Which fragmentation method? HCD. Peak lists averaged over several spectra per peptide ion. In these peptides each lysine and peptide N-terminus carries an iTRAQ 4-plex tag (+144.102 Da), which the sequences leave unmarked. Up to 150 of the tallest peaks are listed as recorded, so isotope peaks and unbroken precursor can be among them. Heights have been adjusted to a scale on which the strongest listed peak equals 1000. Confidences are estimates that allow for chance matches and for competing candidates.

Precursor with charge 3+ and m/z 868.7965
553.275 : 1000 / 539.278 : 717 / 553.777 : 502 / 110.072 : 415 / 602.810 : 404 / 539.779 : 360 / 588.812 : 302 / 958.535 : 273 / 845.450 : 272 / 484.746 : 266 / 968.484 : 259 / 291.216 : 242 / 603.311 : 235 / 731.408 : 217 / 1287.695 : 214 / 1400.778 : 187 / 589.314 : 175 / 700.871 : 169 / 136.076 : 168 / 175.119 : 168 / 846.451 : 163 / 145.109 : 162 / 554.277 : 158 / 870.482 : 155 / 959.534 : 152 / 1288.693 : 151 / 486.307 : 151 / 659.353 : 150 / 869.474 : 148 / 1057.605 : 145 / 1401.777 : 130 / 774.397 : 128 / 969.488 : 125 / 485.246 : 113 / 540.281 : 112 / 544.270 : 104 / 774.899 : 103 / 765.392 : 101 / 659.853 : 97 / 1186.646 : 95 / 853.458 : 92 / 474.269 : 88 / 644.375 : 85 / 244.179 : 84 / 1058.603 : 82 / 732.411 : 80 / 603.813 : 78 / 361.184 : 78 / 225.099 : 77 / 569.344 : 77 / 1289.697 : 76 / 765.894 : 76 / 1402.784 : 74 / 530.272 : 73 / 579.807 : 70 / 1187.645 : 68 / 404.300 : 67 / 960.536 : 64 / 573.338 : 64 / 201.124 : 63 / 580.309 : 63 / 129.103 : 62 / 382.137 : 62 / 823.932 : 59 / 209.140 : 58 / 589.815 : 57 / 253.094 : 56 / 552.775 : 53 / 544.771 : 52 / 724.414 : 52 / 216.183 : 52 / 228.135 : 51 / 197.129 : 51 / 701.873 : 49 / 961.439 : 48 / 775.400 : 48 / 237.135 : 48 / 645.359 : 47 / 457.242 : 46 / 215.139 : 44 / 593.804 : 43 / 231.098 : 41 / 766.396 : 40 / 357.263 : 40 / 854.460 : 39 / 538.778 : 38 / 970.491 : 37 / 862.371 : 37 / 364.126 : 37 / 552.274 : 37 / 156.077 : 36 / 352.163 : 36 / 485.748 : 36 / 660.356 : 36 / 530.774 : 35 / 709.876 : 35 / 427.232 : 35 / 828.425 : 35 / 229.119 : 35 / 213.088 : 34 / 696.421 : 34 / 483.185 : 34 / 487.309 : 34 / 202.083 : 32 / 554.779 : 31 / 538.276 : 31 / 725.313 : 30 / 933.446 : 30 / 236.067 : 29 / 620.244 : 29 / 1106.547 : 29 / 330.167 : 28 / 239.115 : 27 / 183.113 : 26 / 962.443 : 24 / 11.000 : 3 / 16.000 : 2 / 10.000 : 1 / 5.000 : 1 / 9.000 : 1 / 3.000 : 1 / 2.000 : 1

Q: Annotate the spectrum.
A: y1+ = 175.119, y3+ = 361.184, y4+ = 474.269, y5+ = 573.338, y6+ = 644.375, y7+ = 731.408, y8+ = 845.450, y9+ = 958.535, y10+ = 1057.605, y11+ = 1186.646, y12+ = 1287.695, y13+ = 1400.778, b1+ = 244.179, b2+ = 357.263, b3+ = 486.307, b5+ = 724.414, b6+ = 853.458, b6++ = 427.232, b7+ = 968.484, b7++ = 484.746, b8++ = 553.275, b9++ = 602.810, b10++ = 659.353, b11++ = 709.876, b12++ = 774.397, b13++ = 823.932, y4-NH3+ = 457.242, y8-NH3+ = 828.425, b4-H2O+ = 569.344, b8-H2O++ = 544.270, b12-H2O++ = 765.392, a1+ = 216.183, a5+ = 696.421, int(IT-H2O) = 197.129, int(EV-CO) = 201.124, int(NS) = 202.083, int(HV-CO) = 209.140, int(ET-H2O) = 213.088, int(IT) = 215.139, int(DH-CO) = 225.099, int(LN) = 228.135, int(EV) = 229.119, int(ET) = 231.098, int(HV) = 237.135, int(TH) = 239.115, int(DH) = 253.094, int(TEV) = 330.167, int(DHV) = 352.163, int(HED-H2O) = 364.126, int(HED) = 382.137, int(THED) = 483.185, imm(H) = 110.072, cleaved tag = 145.109, b7++ 13C = 485.246, b7++ 13C2 = 485.748, b3+ 13C = 487.309, b8-H2O++ 13C = 544.771, b8++ 13C = 553.777, b8++ 13C2 = 554.277, b8++ 13C3 = 554.779, b9++ 13C = 603.311, b9++ 13C2 = 603.813, b10++ 13C = 659.853, b10++ 13C2 = 660.356, y7+ 13C = 732.411, b12-H2O++ 13C = 765.894, b12-H2O++ 13C2 = 766.396, b12++ 13C = 774.899, b12++ 13C2 = 775.400, y8+ 13C = 846.451, b6+ 13C = 854.460, y9+ 13C = 959.534, y9+ 13C2 = 960.536, b7+ 13C = 969.488, b7+ 13C2 = 970.491, y10+ 13C = 1058.603, y11+ 13C = 1187.645, y12+ 13C = 1288.693, y12+ 13C2 = 1289.697, y13+ 13C = 1401.777, y13+ 13C2 = 1402.784

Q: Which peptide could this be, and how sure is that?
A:
#1 VLETHEDHVITEVLNSAVIGER, 99%

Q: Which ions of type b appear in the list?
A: b1, b2, b3, b5, b6, b7, b8, b9, b10, b11, b12 and b13.

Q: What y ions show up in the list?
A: y1, y3, y4, y5, y6, y7, y8, y9, y10, y11, y12 and y13.

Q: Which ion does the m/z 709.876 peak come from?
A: What appears at m/z 709.876 is b11++, namely the first 11 residues (VLETHEDHVIT), charge 2+.